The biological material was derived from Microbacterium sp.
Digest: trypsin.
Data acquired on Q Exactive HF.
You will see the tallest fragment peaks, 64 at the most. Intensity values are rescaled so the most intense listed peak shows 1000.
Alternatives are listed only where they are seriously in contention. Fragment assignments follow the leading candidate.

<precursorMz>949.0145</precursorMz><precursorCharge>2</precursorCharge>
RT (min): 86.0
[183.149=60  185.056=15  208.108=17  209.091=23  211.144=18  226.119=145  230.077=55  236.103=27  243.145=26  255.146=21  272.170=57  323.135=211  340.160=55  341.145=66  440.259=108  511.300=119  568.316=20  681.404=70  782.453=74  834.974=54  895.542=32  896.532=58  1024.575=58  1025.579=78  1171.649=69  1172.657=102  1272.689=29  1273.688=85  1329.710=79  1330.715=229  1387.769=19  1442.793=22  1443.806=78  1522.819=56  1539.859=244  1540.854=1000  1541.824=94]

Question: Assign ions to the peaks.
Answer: {"y2 +PR": 272.170, "y4 +PA": 440.259, "y5 +A": 511.300, "y7 +GI": 681.404, "y8 +T": 782.453, "y9 +L": 895.542, "y10 +E": 1024.575, "y11 +F": 1171.649, "y12 +T": 1272.689, "y13 +G": 1329.710, "y14 +L": 1442.793, "y15 +P": 1539.859, "b2 +DN": 230.077, "b5 +KPL": 568.316, "y2-NH3": 255.146, "y15-NH3": 1522.819, "b3-H2O": 340.160, "b3-NH3": 341.145}

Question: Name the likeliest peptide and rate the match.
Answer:
#1 DNKPLGTFELTGIAPAPR (99%)

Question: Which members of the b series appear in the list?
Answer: b2 and b5.

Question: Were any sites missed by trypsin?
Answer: Missed cleavages: none.

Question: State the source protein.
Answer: Chaperone protein DnaK (dnaK, A0A4Y3QNS4, Microbacterium testaceum), residues 426 to 443; the same sequence is also encoded elsewhere (other genes: 2).